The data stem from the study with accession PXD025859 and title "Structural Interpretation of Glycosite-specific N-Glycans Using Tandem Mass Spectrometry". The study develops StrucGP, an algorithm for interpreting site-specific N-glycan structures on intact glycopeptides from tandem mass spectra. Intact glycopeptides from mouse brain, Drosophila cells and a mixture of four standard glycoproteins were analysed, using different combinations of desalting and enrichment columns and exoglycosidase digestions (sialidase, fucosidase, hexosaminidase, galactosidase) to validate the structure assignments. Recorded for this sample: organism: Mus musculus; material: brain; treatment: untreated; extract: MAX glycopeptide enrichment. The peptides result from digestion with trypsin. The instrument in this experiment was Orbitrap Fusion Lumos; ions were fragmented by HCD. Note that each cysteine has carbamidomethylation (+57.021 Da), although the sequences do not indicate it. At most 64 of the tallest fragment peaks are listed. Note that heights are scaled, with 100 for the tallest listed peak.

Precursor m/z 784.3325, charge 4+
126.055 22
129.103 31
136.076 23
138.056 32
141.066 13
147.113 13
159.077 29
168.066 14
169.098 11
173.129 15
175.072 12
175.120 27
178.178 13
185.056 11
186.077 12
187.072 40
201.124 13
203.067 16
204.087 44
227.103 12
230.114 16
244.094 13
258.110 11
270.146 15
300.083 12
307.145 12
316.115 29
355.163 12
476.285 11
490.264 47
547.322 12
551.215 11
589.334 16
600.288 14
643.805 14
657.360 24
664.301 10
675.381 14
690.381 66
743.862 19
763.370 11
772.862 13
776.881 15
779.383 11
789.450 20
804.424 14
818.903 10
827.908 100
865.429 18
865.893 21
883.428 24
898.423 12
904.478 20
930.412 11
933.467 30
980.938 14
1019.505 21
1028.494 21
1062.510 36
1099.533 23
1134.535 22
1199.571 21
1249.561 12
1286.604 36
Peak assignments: 129.103: y1-H2O+, 657.360: y6+, 865.893: y16++, 980.938: y18++, 772.862: y14++, 147.113: y1+, 930.412: y17++
Leading candidate: GGQDDDDAETGLTEGEGEGEEEKEPENLGK (prob. 60%); alternatively none of these (prob. 40%)
Measured neutral mass: 3133.301 Da